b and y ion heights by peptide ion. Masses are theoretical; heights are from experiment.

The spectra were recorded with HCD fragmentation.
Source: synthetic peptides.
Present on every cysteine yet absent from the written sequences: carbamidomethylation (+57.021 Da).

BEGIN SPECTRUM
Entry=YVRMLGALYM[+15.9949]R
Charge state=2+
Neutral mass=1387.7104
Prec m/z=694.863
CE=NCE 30
> 175.119 25 [y1]
> 263.139 8 [b2]
> 419.240 14 [b3]
> 663.365 999 [b5]
> 726.360 10 [y6]
> 791.423 9 [b7]
> 839.444 5 [y7]
> 904.507 20 [b8]
> 970.485 7 [y8]
> 1067.571 17 [b9]
> 1214.606 3 [b10]
END SPECTRUM

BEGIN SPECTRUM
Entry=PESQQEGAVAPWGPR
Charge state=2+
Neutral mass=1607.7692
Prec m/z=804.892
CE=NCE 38
> 175.119 145 [y1]
> 227.103 842 [b2]
> 272.172 87 [y2]
> 314.135 361 [b3]
> 329.193 214 [y3]
> 442.193 193 [b4]
> 515.273 73 [y4]
> 570.252 68 [b5]
> 612.325 767 [y5]
> 683.362 527 [y6]
> 699.294 47 [b6]
> 782.431 320 [y7]
> 853.468 178 [y8]
> 910.489 999 [y9]
> 1039.532 646 [y10]
> 1167.591 429 [y11]
> 1295.649 97 [y12]
> 1382.681 289 [y13]
> 1511.724 87 [y14]
END SPECTRUM

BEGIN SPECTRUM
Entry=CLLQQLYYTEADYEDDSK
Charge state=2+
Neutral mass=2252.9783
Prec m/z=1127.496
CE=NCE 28
> 234.145 96 [y2]
> 274.122 796 [b2]
> 349.172 65 [y3]
> 387.206 844 [b3]
> 464.199 233 [y4]
> 515.265 396 [b4]
> 593.241 197 [y5]
> 643.323 385 [b5]
> 756.305 171 [y6]
> 871.332 320 [y7]
> 919.471 232 [b7]
> 934.397 50 [y15²⁺]
> 942.369 297 [y8]
> 1071.411 321 [y9]
> 1082.534 78 [b8]
> 1172.459 658 [y10]
> 1335.522 999 [y11]
> 1498.586 794 [y12]
> 1611.670 177 [y13]
> 1739.728 64 [y14]
END SPECTRUM

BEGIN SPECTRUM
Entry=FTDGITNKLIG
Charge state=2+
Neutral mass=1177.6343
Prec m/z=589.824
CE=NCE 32
> 189.123 702 [y2]
> 249.123 999 [b2]
> 430.302 162 [y4]
> 544.345 148 [y5]
> 645.393 429 [y6]
> 815.499 151 [y8]
> 877.441 283 [b8]
> 930.525 832 [y9]
> 990.525 815 [b9]
> 1031.573 256 [y10]
END SPECTRUM

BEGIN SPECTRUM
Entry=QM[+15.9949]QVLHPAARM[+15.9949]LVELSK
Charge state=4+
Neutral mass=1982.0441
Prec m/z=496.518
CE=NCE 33
> 147.113 402 [y1]
> 234.145 336 [y2]
> 276.101 100 [b2]
> 347.229 124 [y3]
> 410.901 319 [y11³⁺]
> 456.587 95 [y12³⁺]
> 476.271 232 [y4]
> 496.284 213 [y8²⁺]
> 496.753 108 [b9²⁺]
> 527.304 45 [y14³⁺]
> 567.321 138 [y10²⁺]
> 575.340 47 [y5]
> 615.847 999 [y11²⁺]
> 684.377 199 [y12²⁺]
> 740.919 88 [y13²⁺]
END SPECTRUM

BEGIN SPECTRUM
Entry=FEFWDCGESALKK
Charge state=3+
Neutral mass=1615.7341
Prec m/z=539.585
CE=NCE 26
> 147.113 46 [y1]
> 273.684 22 [y5²⁺]
> 275.208 31 [y2]
> 277.118 364 [b2]
> 388.292 14 [y3]
> 424.187 47 [b3]
> 446.731 78 [y8²⁺]
> 459.329 12 [y4]
> 504.245 88 [y9²⁺]
> 546.361 77 [y5]
> 597.285 243 [y10²⁺]
> 670.819 999 [y11²⁺]
> 675.404 21 [y6]
> 725.293 23 [b5]
> 732.425 64 [y7]
> 735.340 230 [y12²⁺]
> 892.456 78 [y8]
> 1007.483 154 [y9]
> 1193.562 19 [y10]
END SPECTRUM

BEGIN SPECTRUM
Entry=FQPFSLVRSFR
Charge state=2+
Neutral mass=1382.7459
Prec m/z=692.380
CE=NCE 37
> 175.119 270 [y1]
> 276.134 287 [b2]
> 322.187 46 [y2]
> 389.240 18 [y6²⁺]
> 409.219 80 [y3]
> 432.756 56 [y7²⁺]
> 554.817 999 [y9²⁺]
> 565.320 16 [y4]
> 618.846 107 [y10²⁺]
> 664.389 20 [y5]
> 864.505 75 [y7]
> 975.541 15 [b8]
> 1011.573 45 [y8]
> 1108.626 367 [y9]
> 1209.641 44 [b10]
END SPECTRUM